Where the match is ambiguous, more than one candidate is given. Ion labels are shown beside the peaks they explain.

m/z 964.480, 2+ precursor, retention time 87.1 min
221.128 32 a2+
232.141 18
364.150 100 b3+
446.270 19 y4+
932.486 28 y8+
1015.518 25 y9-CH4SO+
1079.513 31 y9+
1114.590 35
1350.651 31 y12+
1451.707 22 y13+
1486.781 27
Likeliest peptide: TFDLTTAVM(ox)QTQEGLTR (confidence 90%)
Monoisotopic mass: 1926.9357 Da
Explained intensity: 79%
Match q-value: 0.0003
Precursor neutral mass: 1926.945 Da
Residues the ladder does not order: T1-D3, T6-V8, Q10-E13, G14-R17

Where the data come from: Organism(s): Microbacterium sp. Sample details: strain: HG3. The protease used was trypsin. Mass spectrometer: Q Exactive HF.